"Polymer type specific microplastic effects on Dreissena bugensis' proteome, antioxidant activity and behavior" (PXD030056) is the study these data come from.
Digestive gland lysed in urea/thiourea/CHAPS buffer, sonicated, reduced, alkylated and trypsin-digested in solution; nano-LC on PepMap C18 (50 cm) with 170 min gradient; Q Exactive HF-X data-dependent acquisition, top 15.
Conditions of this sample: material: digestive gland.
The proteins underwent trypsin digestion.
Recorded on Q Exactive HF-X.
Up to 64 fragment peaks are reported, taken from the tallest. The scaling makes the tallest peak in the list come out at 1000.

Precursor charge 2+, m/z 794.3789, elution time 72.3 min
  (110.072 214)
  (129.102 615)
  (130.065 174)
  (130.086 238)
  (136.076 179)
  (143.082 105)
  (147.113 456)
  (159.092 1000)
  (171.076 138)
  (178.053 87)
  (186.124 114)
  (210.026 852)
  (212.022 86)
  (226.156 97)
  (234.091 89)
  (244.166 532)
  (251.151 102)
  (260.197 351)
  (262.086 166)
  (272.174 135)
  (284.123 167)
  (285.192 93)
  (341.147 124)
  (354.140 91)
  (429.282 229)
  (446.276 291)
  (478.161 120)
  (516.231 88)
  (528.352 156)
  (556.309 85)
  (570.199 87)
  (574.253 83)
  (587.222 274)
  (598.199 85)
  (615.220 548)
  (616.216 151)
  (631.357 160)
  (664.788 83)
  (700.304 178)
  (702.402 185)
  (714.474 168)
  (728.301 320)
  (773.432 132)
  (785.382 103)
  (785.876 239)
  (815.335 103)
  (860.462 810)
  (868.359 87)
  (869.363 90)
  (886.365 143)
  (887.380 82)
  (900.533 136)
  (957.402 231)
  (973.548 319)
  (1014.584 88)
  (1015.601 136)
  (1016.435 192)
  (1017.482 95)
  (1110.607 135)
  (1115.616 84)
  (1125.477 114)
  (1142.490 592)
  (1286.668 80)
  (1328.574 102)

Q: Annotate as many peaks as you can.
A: 110.07 (immonium H), 129.10 (y1-H2O), 130.09 (y1-NH3), 143.08 (internal AA), 147.11 (y1), 159.09 (immonium W), 234.09 (a2), 251.15 (internal HI), 260.20 (y2), 262.09 (b2), 354.14 (internal TDH), 446.28 (y3), 478.16 (b4), 587.22 (a5), 615.22 (b5), 631.36 (y5), 664.79 (b12^2), 700.30 (a6), 728.30 (b6), 773.43 (y7), 785.38 (precursor-H2O^2), 785.88 (precursor-NH3^2), 815.34 (b7), 860.46 (y8), 868.36 (b8-H2O), 869.36 (b8-H2O iso1), 886.37 (b8), 957.40 (b9), 973.55 (y9), 1110.61 (y10), 1142.49 (b11), 1328.57 (b12)

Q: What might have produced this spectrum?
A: C(cam)TTDHISAAGQWLK (prob. 99%)

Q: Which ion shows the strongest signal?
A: The ion immonium W accounts for m/z 159.092: the immonium ion of tryptophan.

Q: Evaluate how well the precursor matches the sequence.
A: The calculated m/z comes out at 794.3828, for an error of -5.0 ppm.